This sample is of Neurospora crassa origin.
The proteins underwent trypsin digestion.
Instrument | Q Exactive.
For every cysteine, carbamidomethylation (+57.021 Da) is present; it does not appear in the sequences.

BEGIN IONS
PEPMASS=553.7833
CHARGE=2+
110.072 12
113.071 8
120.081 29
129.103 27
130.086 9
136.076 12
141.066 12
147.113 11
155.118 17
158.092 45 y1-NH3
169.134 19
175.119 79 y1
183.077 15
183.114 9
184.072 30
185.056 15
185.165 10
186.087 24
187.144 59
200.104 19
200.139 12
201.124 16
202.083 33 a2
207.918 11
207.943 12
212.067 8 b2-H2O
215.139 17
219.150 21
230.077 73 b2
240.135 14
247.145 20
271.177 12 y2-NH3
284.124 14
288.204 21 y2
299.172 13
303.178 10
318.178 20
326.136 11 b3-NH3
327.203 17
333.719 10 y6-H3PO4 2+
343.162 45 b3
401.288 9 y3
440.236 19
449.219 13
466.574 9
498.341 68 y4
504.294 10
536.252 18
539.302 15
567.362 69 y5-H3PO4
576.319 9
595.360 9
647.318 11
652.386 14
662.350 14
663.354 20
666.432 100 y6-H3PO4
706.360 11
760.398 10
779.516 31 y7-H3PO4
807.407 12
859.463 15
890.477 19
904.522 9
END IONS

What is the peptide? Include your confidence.
  NDLVS(+79.97)PLLR, probability 99%

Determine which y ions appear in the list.
y1, y2, y3 and y4.